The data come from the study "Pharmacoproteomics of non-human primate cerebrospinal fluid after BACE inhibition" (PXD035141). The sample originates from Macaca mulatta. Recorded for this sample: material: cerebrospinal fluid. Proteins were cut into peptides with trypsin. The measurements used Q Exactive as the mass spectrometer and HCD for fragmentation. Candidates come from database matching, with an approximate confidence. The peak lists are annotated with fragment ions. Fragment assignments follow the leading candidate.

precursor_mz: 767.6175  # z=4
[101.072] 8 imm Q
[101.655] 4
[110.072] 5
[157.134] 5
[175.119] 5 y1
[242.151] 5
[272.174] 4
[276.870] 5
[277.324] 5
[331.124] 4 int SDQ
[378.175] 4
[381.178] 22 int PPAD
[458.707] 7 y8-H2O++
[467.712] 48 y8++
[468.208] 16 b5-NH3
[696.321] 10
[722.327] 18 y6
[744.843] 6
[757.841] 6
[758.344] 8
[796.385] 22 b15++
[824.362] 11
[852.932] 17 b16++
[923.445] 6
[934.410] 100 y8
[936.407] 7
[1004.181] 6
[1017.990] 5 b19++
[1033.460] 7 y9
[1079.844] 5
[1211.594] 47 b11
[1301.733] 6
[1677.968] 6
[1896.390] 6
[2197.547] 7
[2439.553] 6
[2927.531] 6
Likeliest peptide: LGQEGVQREDVPPADLSDQVPDTESETR
Posterior probability: 90%
PTMs: none | Chemical formula: C126H203N37O52 | Intensity explained: 70% | Cleavages seen: 7 of 27 | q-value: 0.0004 | Precursor neutral mass: 3066.441 Da | Residues whose order the peaks leave open: L1-V11, P12-D15, S17-Q19, P21-D22, T23-T27